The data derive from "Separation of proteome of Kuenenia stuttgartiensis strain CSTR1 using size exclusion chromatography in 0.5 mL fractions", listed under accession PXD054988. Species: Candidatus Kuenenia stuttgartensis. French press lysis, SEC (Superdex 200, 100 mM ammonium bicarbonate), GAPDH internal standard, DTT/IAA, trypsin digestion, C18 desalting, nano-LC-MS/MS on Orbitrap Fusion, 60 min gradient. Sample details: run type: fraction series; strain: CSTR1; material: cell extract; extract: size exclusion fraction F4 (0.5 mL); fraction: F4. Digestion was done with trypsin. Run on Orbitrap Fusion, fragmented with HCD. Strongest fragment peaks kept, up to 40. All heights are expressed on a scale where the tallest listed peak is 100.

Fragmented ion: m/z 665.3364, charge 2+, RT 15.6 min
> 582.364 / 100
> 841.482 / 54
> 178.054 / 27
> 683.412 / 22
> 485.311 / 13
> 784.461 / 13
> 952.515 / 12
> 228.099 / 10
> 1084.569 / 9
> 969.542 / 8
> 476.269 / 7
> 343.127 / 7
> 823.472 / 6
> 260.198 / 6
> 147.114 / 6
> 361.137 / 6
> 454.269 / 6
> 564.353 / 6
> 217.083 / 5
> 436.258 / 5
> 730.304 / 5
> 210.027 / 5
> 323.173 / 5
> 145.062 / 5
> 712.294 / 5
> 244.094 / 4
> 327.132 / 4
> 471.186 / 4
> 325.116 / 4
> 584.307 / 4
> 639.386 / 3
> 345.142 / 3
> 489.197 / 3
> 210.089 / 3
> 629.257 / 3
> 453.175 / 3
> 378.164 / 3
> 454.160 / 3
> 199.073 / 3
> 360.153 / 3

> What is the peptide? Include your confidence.
  GSTDQGTTPPQLK | secure, 99%

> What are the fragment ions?
147.114 y1 | 260.198 y2 | 485.311 y4 | 582.364 y5 | 683.412 y6 | 784.461 y7 | 841.482 y8 | 969.542 y9 | 1084.569 y10 | 145.062 b2 | 361.137 b4 | 489.197 b5 | 823.472 y8-18 | 952.515 y9-17 | 476.269 y9-18^2+ | 584.307 y11-18^2+ | 228.099 b3-18 | 343.127 b4-18 | 471.186 b5-18 | 629.257 b7-18 | 730.304 b8-18 | 199.073 internal TD-18 | 217.083 internal TD | 244.094 internal DQ | 323.173 internal PPQ | 327.132 internal TDQ-18 | 345.142 internal TDQ | 436.258 internal PPQL

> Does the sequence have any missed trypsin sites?
Zero missed sites.

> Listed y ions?
y1, y2, y4, y5, y6, y7, y8, y9 and y10.